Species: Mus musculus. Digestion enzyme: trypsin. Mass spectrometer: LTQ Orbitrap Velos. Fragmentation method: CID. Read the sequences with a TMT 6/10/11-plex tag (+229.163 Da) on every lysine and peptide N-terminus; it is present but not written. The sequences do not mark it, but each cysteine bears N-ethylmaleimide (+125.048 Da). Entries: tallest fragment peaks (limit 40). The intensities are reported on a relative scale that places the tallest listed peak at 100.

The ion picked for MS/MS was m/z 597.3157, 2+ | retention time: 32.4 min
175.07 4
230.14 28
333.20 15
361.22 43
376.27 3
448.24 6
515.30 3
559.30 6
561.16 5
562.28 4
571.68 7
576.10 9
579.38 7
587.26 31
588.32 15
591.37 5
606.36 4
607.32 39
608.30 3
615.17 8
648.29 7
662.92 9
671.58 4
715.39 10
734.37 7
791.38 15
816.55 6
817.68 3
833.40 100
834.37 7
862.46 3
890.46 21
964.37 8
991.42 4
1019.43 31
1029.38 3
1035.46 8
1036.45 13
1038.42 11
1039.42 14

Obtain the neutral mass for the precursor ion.
Evaluating 2 × (m/z − 1.00728) gives 1192.617 Da.

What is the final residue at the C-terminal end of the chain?
Arginine (R)

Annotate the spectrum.
b1+ 361.22; a3+ 559.30; y5+ 607.32; b4+ 734.37; b5+ 791.38; y7+ 833.40; a6+ 862.46; b6+ 890.46

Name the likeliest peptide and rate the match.
MPEFGVER (confidence 99%)

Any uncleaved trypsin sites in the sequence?
Zero missed sites.

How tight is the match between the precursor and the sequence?
m/z calculated: 597.3129. Resulting error: +4.6 ppm.

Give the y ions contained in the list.
y5 and y7.